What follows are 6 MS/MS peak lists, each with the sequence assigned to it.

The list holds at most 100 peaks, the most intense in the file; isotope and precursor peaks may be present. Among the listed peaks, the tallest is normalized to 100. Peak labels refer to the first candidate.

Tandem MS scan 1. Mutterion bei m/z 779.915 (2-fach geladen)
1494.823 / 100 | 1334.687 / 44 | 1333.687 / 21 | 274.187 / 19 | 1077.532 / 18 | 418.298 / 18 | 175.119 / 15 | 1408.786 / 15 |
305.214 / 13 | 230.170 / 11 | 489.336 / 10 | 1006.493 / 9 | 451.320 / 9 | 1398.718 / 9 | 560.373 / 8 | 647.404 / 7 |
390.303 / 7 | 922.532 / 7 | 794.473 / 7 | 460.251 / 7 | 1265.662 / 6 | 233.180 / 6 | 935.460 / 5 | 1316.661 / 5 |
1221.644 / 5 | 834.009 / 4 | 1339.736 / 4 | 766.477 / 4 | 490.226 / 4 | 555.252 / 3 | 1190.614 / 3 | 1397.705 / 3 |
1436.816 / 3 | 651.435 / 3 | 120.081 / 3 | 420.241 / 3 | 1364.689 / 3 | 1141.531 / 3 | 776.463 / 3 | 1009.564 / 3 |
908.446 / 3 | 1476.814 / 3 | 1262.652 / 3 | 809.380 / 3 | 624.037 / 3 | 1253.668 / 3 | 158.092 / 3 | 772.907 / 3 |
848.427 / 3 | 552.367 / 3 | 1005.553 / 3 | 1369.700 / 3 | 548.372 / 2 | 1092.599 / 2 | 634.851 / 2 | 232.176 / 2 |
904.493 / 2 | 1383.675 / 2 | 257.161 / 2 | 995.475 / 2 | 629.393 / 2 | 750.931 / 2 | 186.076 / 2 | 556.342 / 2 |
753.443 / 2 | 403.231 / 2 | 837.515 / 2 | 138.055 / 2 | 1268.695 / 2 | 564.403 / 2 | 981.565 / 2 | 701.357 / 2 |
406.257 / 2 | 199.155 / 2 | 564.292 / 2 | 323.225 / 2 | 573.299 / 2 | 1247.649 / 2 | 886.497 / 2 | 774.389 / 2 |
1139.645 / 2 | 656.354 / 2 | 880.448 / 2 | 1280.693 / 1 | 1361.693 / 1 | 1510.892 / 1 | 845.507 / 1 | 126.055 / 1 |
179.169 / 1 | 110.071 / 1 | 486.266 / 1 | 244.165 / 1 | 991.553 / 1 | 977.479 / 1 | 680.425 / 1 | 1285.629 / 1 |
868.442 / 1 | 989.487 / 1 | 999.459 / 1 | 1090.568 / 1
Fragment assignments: 274.187 y2+, 1077.532 y10-CH4SO+, 418.298 b1+, 175.119 y1+, 305.214 cleaved tag, 489.336 b2+, 1006.493 y9-CH4SO+, 560.373 b3+, 647.404 b4+, 390.303 a1+, 922.532 b6+, 794.473 b5+, 935.460 y8-CH4SO+, 1221.644 b9-CH4SO+, 766.477 a5+, 120.081 F immonium, 1141.531 y10+, 776.463 b5-H2O+, 1009.564 b7+, 158.092 y1-NH3+, 848.427 y7-CH4SO+, 1092.599 b8-CH4SO+, 257.161 y2-NH3+, 629.393 b4-H2O+, 403.231 y3+, 981.565 a7+, 701.357 y6-CH4SO+, 573.299 y5-CH4SO+, 486.266 y4-CH4SO+, 991.553 b7-H2O+, 999.459 y8+
Proposed peptide: [TMTpro]-LAASFQSM[Oxidation]EVR - 99%
Intensity explained: 34%

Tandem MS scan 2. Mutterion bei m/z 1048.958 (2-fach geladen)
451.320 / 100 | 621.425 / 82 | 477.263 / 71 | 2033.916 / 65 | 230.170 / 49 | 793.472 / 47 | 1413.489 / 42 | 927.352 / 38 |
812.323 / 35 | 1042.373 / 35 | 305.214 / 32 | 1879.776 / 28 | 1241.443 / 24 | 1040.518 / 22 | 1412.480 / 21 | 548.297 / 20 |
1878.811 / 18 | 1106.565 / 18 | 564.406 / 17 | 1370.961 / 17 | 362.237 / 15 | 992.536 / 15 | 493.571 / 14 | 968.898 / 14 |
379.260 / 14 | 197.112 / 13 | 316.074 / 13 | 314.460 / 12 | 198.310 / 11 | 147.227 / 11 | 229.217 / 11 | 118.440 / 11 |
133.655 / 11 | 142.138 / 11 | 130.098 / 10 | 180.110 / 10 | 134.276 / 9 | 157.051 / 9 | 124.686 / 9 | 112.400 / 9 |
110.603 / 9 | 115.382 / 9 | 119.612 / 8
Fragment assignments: 451.320 y1+, 621.425 y3+, 477.263 b2+, 793.472 y5+, 927.352 b6+, 812.323 b5+, 1042.373 b7+, 305.214 cleaved tag, 1412.480 b11-CH4SO+, 548.297 b3+, 1106.565 y8-CH4SO+, 564.406 y2+, 362.237 b1+
Proposed peptide: [+304.2071]-GDAC[+45.9877]DDDM[+15.9949]DGDGIK[+304.2071] - 90%
From protein: Thrombospondin-4 (Thbs4, Q9Z1T2) | Residues: 565-578

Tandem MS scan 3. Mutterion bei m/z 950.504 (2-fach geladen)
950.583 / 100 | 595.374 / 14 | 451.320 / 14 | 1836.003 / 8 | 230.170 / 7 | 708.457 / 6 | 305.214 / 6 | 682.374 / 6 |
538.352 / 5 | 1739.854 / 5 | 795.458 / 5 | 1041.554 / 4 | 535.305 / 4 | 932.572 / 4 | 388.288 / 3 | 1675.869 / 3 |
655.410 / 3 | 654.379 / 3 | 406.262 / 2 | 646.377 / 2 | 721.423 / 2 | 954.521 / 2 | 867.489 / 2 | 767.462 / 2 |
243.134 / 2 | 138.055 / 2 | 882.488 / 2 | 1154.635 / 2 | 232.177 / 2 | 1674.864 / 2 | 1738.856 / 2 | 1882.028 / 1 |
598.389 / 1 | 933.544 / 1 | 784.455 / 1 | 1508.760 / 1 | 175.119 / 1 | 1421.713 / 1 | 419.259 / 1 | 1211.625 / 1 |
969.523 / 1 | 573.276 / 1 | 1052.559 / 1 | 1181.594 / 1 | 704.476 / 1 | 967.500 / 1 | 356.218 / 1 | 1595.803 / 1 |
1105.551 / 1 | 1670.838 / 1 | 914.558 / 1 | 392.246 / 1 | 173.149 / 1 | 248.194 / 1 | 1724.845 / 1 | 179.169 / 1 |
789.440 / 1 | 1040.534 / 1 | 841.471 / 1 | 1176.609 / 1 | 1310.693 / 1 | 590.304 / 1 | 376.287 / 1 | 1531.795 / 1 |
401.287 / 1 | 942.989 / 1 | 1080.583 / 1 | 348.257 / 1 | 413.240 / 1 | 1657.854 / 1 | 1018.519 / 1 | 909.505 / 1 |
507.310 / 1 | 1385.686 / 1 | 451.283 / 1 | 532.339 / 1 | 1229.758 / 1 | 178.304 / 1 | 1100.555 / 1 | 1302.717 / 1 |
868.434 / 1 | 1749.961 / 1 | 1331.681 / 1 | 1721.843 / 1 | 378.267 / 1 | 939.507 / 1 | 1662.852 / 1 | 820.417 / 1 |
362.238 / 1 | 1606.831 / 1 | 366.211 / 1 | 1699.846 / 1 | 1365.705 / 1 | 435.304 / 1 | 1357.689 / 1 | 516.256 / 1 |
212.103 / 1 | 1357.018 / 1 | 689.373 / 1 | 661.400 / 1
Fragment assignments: 451.320 y1+, 305.214 cleaved tag, 682.374 b3+, 795.458 b4+, 1041.554 y7-CH4SO+, 535.305 b2+, 655.410 y3+, 654.379 a3+, 406.262 b1+, 954.521 y6-CH4SO+, 867.489 y5-CH4SO+, 767.462 a4+, 882.488 b5+, 1154.635 y8-CH4SO+, 598.389 y2+, 784.455 y4+, 969.523 b6+, 1052.559 b7-CH4SO+, 1181.594 b8-CH4SO+, 1105.551 y7+, 1018.519 y6+, 507.310 a2+, 1385.686 b10-CH4SO+, 378.267 a1+, 1365.705 y9+
Proposed peptide: [TMTpro]-TEFISSM[Oxidation]EGFK[TMTpro] - 99%
Intensity explained: 24% | From protein: Gamma-glutamyl hydrolase (Ggh, Q9Z0L8) | Residues: 224-234

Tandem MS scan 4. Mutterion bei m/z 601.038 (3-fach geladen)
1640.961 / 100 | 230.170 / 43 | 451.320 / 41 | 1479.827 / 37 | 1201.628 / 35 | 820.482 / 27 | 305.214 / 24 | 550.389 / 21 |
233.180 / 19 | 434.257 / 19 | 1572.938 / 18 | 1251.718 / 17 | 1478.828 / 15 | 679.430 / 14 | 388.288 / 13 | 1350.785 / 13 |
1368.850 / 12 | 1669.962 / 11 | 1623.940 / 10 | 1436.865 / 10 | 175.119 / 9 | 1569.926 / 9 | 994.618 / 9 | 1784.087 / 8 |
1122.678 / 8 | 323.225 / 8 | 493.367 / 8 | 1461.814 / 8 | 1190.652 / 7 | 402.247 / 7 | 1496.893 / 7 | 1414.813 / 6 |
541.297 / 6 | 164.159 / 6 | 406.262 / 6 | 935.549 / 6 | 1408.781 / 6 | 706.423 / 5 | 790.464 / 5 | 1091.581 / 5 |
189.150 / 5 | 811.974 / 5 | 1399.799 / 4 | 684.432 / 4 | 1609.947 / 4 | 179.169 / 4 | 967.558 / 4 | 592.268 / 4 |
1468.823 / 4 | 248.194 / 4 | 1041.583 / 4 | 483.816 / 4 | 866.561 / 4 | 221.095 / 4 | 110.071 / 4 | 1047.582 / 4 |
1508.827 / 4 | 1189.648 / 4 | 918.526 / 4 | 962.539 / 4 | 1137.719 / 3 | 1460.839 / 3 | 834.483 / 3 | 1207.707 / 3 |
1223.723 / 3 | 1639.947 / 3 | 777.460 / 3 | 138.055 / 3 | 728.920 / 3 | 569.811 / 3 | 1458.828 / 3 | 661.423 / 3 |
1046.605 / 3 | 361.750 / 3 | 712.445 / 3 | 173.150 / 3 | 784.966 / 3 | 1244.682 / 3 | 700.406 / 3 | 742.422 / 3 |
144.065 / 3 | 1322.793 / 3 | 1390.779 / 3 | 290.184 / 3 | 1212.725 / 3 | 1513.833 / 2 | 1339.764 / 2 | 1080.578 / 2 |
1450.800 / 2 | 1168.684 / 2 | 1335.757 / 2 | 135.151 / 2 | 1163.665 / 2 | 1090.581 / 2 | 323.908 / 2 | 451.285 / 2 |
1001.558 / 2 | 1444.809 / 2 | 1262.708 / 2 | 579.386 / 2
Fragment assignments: 451.320 y1+, 305.214 cleaved tag, 550.389 y2+, 434.257 b1+, 1251.718 b5+, 679.430 y3+, 1350.785 b6+, 994.618 b3+, 1122.678 b4+, 406.262 a1+, 935.549 y5+, 790.464 y4-NH3+, 684.432 y6++, 866.561 b2+, 918.526 y5-NH3+, 1223.723 a5+, 661.423 y3-H2O+, 1322.793 a6+, 135.151 reporter
Proposed peptide: [TMTpro]-EK[TMTpro]QQEVK[TMTpro] - 99%
Intensity explained: 25% | From protein: Golgb1 protein (Golgb1, B2RWW2) | Residues: 2004-2010

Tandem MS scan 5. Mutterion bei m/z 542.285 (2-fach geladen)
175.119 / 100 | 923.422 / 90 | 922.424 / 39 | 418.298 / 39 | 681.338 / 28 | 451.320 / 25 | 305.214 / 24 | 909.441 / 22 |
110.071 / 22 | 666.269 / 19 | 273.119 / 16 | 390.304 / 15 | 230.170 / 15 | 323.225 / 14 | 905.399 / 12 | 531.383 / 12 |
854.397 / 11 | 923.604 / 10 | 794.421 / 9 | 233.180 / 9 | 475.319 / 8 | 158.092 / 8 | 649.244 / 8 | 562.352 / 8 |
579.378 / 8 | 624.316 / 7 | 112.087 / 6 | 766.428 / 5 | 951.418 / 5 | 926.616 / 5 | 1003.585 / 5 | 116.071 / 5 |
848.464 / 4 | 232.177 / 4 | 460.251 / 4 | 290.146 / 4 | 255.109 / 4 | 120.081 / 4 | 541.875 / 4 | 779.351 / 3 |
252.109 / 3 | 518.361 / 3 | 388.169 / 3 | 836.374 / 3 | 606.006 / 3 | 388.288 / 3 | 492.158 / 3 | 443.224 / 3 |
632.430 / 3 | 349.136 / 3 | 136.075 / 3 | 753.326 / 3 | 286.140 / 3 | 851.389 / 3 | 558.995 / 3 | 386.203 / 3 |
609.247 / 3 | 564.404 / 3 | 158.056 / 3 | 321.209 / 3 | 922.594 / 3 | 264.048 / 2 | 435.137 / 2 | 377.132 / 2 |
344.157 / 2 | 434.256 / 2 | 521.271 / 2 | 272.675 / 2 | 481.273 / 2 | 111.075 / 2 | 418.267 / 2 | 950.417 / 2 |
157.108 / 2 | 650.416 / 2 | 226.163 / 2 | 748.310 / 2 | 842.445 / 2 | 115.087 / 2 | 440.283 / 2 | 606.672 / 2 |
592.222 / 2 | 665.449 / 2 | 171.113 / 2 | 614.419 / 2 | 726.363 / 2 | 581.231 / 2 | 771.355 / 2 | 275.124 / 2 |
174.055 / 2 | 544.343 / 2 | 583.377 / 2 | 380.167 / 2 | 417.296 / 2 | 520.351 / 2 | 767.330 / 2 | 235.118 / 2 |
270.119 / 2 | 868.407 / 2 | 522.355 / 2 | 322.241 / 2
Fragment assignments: 175.119 y1+, 418.298 b1+, 681.338 b4+, 305.214 cleaved tag, 909.441 b6+, 666.269 y6+, 273.119 y2-NH3+, 390.304 a1+, 794.421 b5+, 475.319 b2+, 158.092 y1-NH3+, 649.244 y6-NH3+, 624.316 b3+, 112.087 R-NH3 immonium, 766.428 a5+, 460.251 y4+, 290.146 y2+, 443.224 y4-NH3+, 286.140 int. GLD, 386.203 y3-NH3+, 609.247 y5+, 264.048 int. GC[+45.9877]G, 435.137 int. C[+45.9877]GLD, 377.132 int. GC[+45.9877]GL, 157.108 y1-H2O+, 592.222 y5-NH3+
Proposed peptide: [+304.2071]-IGC[+45.9877]GLDR - 90%
From protein: ADP-ribose glycohydrolase OARD1 (Oard1, Q8R5F3) | Residues: 120-126

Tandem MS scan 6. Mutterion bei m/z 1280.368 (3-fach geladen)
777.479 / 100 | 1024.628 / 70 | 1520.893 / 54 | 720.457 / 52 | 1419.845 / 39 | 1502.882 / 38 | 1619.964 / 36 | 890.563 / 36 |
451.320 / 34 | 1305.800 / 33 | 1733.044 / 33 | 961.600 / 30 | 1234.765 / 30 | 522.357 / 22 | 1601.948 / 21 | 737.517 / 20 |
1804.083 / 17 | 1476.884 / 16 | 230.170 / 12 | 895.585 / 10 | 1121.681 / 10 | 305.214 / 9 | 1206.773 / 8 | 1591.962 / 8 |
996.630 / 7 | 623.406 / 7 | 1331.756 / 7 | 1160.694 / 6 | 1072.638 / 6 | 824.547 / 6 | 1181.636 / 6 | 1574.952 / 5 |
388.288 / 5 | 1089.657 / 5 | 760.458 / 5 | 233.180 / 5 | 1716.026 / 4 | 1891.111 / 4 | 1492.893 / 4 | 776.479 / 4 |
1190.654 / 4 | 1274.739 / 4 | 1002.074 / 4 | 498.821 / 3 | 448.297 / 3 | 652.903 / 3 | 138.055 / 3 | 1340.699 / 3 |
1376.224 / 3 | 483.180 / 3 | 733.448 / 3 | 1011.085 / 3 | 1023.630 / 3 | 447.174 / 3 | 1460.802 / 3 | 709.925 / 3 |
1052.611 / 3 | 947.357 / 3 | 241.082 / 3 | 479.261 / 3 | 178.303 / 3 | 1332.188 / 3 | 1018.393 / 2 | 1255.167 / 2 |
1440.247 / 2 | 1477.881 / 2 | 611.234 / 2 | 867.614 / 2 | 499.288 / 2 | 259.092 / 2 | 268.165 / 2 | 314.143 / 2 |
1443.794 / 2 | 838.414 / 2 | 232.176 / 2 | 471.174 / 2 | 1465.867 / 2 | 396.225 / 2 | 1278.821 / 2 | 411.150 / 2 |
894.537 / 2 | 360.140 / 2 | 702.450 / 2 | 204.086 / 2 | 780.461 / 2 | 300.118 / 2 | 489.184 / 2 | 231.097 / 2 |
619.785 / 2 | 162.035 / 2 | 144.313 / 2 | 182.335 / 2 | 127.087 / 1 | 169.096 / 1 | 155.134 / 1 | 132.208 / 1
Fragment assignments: 777.479 y5+, 1024.628 b4+, 1520.893 b9+, 720.457 y4+, 1419.845 b8+, 1502.882 b9-H2O+, 1619.964 b10+, 890.563 y6+, 451.320 y1+, 1305.800 b7+, 1733.044 b11+, 961.600 y7+, 1234.765 b6+, 522.357 y2+, 1601.948 b10-H2O+, 737.517 b1+, 1804.083 b12+, 895.585 b3+, 1121.681 b5+, 305.214 cleaved tag, 1206.773 a6+, 1591.962 a10+, 996.630 a4+, 623.406 y3+, 1331.756 y11+, 1160.694 y9+, 1072.638 y8-NH3+, 824.547 b2+, 1181.636 b17-NH3++, 1089.657 y8+, 760.458 y5-NH3+, 1716.026 b11-NH3+, 1891.111 b13+, 1492.893 a9+, 1274.739 y10+, 1002.074 b14-NH3++, 448.297 b3++, 447.174 int. SETE, 1460.802 y12+, 241.082 int. EE-H2O, 259.092 int. EE, 268.165 int. LGP, 314.143 int. NAQ, 396.225 int. PLAN, 360.140 int. ETE, 702.450 y4-H2O+, 489.184 int. ETEE, 231.097 int. ET
Proposed peptide: [TMTpro]-K[TMTpro]SAEPLANTVLASETEEEGNAQALGPTAK[TMTpro] - 99%
Intensity explained: 85% | From protein: Treacle protein (Tcof1, O08784) | Residues: 157-185

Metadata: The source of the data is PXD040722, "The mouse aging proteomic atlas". Species of origin: Mus musculus. For digestion, trypsin was used. Recorded on Orbitrap Fusion Lumos.